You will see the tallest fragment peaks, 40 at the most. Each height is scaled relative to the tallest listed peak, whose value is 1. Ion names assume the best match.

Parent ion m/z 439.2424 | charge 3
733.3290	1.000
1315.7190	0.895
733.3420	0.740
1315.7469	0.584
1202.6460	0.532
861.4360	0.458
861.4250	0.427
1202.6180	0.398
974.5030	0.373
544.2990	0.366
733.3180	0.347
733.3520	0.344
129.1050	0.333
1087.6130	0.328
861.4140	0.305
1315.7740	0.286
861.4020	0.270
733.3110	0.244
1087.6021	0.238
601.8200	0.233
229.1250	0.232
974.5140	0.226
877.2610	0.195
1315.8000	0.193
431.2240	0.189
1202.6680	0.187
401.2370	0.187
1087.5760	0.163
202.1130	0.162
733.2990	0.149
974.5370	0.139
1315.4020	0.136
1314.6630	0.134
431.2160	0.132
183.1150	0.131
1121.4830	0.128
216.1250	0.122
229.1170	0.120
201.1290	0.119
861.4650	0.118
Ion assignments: 229.1170 -> b2, 431.2160 -> y8^2, 544.2990 -> y10^2, 601.8200 -> y11^2, 733.3290 -> y7, 861.4250 -> y8, 974.5140 -> y9, 1087.6021 -> y10, 1202.6180 -> y11, 1315.7190 -> precursor
Candidate: LDIIKGEMSRPG (fairly confident, 90%)
Chemical formula: C56H98N16O18S
Calculated monoisotopic mass: 1314.6966 Da
Share of listed intensity explained: 34%
Bonds covered: 5 of 11
Neutral mass: 1314.705 Da
Residues the ladder does not order: G6-G12

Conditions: Origin (species): Homo sapiens. Conditions of this sample: run type: fraction series; strain: IHW09100; material: HLA-homozygous B lymphoblastoid cells; medium: RPMI with 15% fetal bovine serum and sodium pyruvate; extract: HLA-DQ-bound peptides (SPVL3 antibody affinity eluate); fraction: RP-HPLC fraction 19. Protease treatment was omitted before the peptides were measured. Measurements were performed with TripleTOF 5600 as the instrument.